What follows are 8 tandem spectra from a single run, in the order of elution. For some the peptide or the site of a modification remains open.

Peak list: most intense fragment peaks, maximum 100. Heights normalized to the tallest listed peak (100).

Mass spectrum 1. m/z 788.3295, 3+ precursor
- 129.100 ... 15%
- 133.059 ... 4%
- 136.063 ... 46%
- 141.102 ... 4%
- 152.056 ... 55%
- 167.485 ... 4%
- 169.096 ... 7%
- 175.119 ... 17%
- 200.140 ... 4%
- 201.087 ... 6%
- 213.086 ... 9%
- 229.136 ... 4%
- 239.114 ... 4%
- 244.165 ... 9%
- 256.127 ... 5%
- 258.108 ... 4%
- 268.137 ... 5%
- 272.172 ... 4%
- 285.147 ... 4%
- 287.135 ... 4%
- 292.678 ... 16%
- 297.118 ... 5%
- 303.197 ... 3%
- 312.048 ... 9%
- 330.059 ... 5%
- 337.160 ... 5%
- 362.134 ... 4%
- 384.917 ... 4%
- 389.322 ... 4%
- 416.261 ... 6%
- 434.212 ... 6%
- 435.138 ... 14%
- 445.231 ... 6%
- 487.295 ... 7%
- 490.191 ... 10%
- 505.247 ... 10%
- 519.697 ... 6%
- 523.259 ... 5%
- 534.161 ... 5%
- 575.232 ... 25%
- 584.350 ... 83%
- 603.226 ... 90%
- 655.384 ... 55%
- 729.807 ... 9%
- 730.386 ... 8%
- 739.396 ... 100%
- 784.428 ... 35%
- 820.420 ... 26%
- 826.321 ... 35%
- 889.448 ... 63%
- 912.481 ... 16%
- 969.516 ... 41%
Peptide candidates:
1. (-17.03)-QRS(+79.97)PAPGS(+79.97)PDEEGGAEAPAAGIR | very high
What each peak is: 175.12 is y1+, 416.26 is y4+, 487.30 is y5+, 584.35 is y6+, 292.68 is y6++, 655.38 is y7+, 784.43 is y8+, 912.48 is y10+, 969.52 is y11+, 268.14 is b2+, 435.14 is b3+, 603.23 is b5+, 337.16 is b3-H3PO4+, 434.21 is b4-H3PO4+, 505.25 is b5-H3PO4+, 826.32 is b8-H3PO4+, 519.70 is b10-H3PO4++, 575.23 is a5+, 141.10 is internal PA-CO, 169.10 is internal PA, 201.09 is internal AE, 213.09 is internal PD, 258.11 is internal GAE, 534.16 is internal PGS(+79.97)PD

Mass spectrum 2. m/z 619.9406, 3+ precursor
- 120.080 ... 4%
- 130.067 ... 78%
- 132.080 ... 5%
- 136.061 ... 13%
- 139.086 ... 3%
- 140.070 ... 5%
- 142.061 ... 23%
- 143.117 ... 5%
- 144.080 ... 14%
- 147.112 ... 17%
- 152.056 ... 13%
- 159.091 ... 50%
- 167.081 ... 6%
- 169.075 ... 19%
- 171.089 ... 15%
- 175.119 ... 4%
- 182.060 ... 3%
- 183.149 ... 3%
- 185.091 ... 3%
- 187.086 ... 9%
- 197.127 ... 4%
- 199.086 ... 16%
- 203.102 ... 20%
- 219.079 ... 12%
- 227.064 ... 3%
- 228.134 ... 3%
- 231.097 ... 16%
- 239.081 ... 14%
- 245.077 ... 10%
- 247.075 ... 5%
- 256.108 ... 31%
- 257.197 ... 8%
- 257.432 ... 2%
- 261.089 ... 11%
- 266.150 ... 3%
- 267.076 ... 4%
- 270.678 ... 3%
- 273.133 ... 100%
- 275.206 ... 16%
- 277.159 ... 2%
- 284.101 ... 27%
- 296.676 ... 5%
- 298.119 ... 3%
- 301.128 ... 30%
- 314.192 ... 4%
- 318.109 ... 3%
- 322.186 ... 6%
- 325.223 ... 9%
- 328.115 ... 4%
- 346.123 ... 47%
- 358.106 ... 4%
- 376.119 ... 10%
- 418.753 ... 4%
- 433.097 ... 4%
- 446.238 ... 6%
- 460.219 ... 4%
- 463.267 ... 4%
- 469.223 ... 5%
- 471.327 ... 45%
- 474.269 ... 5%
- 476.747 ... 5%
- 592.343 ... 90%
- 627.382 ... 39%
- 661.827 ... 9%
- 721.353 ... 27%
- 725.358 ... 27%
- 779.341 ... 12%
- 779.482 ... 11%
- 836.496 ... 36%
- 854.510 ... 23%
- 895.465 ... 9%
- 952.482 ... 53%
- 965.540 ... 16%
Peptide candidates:
1. NWTEDMEGGISS(+79.97)PVKK | high
What each peak is: 147.11 is y1+, 275.21 is y2+, 471.33 is y4+, 725.36 is y6+, 895.47 is y8+, 952.48 is y9+, 476.75 is y9++, 779.34 is y14++, 301.13 is b2+, 257.20 is y2-H2O+, 270.68 is y5-H3PO4++, 627.38 is y6-H3PO4+, 314.19 is y6-H3PO4++, 854.51 is y9-H3PO4+, 284.10 is b2-NH3+, 273.13 is a2+, 228.13 is internal GGI, 318.11 is internal MEG, 325.22 is internal PVK, 328.12 is internal TED-H2O, 346.12 is internal TED, 159.09 is imm. W

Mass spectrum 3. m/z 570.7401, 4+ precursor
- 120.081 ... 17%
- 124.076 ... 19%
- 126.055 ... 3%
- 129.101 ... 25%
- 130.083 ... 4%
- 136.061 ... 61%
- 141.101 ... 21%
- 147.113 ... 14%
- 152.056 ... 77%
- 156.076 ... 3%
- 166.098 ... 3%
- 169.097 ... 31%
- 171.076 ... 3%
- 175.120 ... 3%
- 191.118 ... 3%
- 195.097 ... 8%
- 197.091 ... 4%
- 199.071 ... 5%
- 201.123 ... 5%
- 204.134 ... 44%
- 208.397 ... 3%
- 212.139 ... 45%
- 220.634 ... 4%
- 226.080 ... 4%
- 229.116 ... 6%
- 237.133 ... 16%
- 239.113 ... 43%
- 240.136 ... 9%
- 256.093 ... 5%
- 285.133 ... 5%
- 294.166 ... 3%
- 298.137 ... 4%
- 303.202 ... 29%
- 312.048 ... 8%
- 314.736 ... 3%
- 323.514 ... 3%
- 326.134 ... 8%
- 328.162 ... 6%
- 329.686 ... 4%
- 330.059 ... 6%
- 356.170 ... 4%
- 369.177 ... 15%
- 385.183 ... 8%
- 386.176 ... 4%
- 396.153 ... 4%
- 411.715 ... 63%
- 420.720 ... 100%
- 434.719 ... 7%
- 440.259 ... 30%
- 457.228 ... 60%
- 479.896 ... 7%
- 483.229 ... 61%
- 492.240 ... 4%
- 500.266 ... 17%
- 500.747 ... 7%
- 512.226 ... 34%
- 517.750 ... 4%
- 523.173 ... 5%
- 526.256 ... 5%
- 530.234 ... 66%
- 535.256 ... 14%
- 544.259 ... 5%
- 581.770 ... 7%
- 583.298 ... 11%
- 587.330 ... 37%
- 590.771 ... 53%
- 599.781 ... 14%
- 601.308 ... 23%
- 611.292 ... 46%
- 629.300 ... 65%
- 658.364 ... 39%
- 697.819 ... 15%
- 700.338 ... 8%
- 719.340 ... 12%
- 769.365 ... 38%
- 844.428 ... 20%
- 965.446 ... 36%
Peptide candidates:
1. HTFSGVAS(+79.97)VESSS(+79.97)GEAFHVGK | moderate
2. HTFSGVAS(+79.97)VESS(+79.97)SGEAFHVGK | very low
3. HTFSGVAS(+79.97)VES(+79.97)SSGEAFHVGK | very low
The fragments leave the site open.
What each peak is (best match): 147.11 is y1+, 204.13 is y2+, 303.20 is y3+, 440.26 is y4+, 220.63 is y4++, 587.33 is y5+, 294.17 is y5++, 658.36 is y6+, 329.69 is y6++, 844.43 is y8+, 239.11 is b2+, 530.23 is b5+, 629.30 is b6+, 700.34 is b7+, 129.10 is y1-H2O+, 457.23 is y9-H3PO4++, 500.75 is y10-H3PO4++, 544.26 is y11-H3PO4++, 512.23 is b5-H2O+, 611.29 is b6-H2O+, 769.37 is b8-H3PO4+, 385.18 is b8-H3PO4++, 434.72 is b9-H3PO4++, 601.31 is a6+, 201.12 is internal VE-CO, 229.12 is internal VE, 237.13 is internal HV, 285.13 is internal FH, 356.17 is internal AFH, 120.08 is imm. F

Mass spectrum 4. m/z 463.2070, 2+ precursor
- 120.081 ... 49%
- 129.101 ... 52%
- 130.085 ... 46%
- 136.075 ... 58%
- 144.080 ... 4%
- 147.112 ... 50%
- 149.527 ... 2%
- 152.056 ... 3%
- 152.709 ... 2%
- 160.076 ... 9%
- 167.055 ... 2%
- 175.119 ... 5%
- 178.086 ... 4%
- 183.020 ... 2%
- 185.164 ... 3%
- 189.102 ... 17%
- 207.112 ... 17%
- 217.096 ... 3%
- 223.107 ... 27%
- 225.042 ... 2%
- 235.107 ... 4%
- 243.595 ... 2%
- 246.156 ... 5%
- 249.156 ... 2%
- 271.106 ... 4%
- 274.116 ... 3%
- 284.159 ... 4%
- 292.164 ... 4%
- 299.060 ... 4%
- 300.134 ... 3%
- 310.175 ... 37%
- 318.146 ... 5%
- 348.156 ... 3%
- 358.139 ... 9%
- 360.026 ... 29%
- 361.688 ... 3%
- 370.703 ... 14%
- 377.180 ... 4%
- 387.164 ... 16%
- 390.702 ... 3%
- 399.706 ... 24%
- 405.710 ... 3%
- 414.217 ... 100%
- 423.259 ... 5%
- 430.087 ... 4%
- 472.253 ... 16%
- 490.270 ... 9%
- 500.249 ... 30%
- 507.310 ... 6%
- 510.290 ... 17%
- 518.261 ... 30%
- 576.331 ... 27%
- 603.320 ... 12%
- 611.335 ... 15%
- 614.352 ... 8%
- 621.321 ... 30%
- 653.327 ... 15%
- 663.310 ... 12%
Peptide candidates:
1. S(+79.97)FTSLYK | high
What each peak is: 147.11 is y1+, 310.18 is y2+, 423.26 is y3+, 510.29 is y4+, 611.34 is y5+, 129.10 is y1-H2O+, 130.09 is y1-NH3+, 292.16 is y2-H2O+, 370.70 is y6-H2O++, 217.10 is b2-H3PO4+, 318.15 is b3-H3PO4+, 518.26 is b5-H3PO4+, 414.22 is p-H3PO4++, 120.08 is imm. F, 136.08 is imm. Y

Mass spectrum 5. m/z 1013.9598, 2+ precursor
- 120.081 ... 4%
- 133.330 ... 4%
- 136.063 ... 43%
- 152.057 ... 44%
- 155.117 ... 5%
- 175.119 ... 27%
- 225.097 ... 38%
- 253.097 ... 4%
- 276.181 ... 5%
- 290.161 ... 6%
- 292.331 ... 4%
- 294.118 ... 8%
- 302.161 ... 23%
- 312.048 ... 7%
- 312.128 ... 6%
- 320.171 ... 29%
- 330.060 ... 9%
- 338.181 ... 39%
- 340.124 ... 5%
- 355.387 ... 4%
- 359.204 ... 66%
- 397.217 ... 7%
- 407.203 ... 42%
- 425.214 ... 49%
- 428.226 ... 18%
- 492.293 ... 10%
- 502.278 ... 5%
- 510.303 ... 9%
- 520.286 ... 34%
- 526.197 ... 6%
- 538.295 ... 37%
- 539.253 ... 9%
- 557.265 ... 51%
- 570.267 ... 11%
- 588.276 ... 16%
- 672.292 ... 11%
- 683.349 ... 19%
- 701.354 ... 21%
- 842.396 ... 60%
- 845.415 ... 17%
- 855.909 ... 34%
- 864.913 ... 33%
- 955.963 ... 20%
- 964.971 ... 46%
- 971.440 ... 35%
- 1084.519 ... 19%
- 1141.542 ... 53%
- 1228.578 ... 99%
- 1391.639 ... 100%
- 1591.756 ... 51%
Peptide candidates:
1. ISHSLYSGIEGLDES(+79.97)PSR | very high
What each peak is: 175.12 is y1+, 359.20 is y3+, 526.20 is y4+, 338.18 is b3+, 425.21 is b4+, 538.30 is b5+, 701.35 is b6+, 845.42 is b8+, 428.23 is y4-H3PO4+, 557.27 is y5-H3PO4+, 672.29 is y6-H3PO4+, 842.40 is y8-H3PO4+, 971.44 is y9-H3PO4+, 1084.52 is y10-H3PO4+, 1141.54 is y11-H3PO4+, 1228.58 is y12-H3PO4+, 1391.64 is y13-H3PO4+, 1591.76 is y15-H3PO4+, 864.91 is y16-H3PO4++, 320.17 is b3-H2O+, 407.20 is b4-H2O+, 520.29 is b5-H2O+, 683.35 is b6-H2O+, 397.22 is a4+, 510.30 is a5+, 964.97 is p-H3PO4++, 225.10 is internal SH, 294.12 is internal SHS-H2O, 312.13 is internal SHS

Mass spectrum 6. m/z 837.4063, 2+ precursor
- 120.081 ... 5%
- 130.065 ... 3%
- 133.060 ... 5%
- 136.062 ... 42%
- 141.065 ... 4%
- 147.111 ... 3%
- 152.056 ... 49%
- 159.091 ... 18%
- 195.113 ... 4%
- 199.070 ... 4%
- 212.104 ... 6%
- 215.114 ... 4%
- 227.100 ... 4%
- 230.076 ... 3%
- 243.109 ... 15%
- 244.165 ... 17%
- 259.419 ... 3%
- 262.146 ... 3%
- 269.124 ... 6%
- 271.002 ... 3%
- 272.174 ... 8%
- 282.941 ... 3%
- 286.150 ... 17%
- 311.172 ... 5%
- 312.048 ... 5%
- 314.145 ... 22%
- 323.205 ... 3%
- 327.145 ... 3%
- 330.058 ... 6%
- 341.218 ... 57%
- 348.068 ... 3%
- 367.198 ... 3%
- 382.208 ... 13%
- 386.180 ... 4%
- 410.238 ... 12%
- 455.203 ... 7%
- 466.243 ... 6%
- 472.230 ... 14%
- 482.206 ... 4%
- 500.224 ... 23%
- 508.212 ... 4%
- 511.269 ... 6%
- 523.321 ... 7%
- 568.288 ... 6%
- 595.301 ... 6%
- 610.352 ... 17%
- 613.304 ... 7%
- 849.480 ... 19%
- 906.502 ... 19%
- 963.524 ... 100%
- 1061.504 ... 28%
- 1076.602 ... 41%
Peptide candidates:
1. GGAGAWLGGPAASLS(+79.97)PPK | very high
What each peak is: 147.11 is y1+, 244.17 is y2+, 341.22 is y3+, 508.21 is y4+, 1061.50 is y11+, 243.11 is b4+, 314.15 is b5+, 500.22 is b6+, 613.30 is b7+, 323.21 is y3-H2O+, 410.24 is y4-H3PO4+, 523.32 is y5-H3PO4+, 610.35 is y6-H3PO4+, 849.48 is y9-H3PO4+, 906.50 is y10-H3PO4+, 963.52 is y11-H3PO4+, 1076.60 is y12-H3PO4+, 482.21 is b6-H2O+, 595.30 is b7-H2O+, 215.11 is a4+, 286.15 is a5+, 472.23 is a6+, 195.11 is internal PP, 212.10 is internal GGP, 386.18 is internal AGAW, 159.09 is imm. W

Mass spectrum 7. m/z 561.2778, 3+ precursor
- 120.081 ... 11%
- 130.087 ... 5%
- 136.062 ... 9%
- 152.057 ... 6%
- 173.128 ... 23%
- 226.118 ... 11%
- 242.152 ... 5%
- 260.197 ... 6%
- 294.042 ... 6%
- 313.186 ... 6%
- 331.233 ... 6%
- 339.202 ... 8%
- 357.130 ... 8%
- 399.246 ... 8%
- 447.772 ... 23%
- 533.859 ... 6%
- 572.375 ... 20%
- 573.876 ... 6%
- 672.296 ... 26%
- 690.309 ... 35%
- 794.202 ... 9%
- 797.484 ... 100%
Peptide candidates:
1. S(+79.97)LSDFTGPPQLQALK | low
2. SLS(+79.97)DFTGPPQLQALK | very low
3. SLSDFT(+79.97)GPPQLQALK | very low
The fragments leave the site open.
What each peak is (best match): 260.20 is y2+, 331.23 is y3+, 572.38 is y5+, 797.48 is y7+, 399.25 is y7++, 447.77 is y8++, 130.09 is y1-NH3+, 690.31 is b7-H3PO4+, 226.12 is internal PQ, 313.19 is internal LQA, 339.20 is internal PQL, 120.08 is imm. F

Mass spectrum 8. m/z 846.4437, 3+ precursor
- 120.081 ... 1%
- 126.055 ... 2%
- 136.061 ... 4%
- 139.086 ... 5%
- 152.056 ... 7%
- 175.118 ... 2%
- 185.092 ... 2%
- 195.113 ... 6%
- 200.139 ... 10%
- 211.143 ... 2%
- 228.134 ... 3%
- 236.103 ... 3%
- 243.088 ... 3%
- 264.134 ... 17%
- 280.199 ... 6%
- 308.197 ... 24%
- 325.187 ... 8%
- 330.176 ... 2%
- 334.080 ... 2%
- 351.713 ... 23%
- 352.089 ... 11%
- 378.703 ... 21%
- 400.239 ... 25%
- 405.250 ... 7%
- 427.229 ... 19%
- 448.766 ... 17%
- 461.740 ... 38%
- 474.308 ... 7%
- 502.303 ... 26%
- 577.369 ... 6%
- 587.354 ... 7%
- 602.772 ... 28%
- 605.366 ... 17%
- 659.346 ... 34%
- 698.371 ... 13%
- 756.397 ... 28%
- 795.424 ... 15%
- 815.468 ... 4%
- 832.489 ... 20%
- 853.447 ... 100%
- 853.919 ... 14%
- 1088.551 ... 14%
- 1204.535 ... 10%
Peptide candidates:
1. NLPPLPSLPPPPLPSS(+79.97)PPPSSVNR | moderate
2. NLPPLPSLPPPPLPS(+79.97)SPPPSSVNR | very low
The fragments leave the site open.
What each peak is (best match): 175.12 is y1+, 659.35 is y6+, 330.18 is y6++, 756.40 is y7+, 378.70 is y7++, 853.45 is y8+, 427.23 is y8++, 1204.54 is y11+, 602.77 is y11++, 228.13 is b2+, 325.19 is b3+, 832.49 is b8+, 461.74 is y9-H3PO4++, 815.47 is b8-NH3+, 200.14 is a2+, 185.09 is internal PS, 195.11 is internal PP, 211.14 is internal LP, 308.20 is internal LPP, 334.08 is internal PSS(+79.97)-H2O, 352.09 is internal PSS(+79.97), 405.25 is internal PPLP, 502.30 is internal PPPPL, 605.37 is internal PPLPSL

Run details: The sample under study is from Homo sapiens. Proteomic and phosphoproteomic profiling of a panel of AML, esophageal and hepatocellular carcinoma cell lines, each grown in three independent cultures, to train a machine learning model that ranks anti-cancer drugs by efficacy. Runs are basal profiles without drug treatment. Sample conditions: material: cancer cell line. Peptides were produced with trypsin as the protease. Tandem mass spectra were obtained on Q Exactive Plus.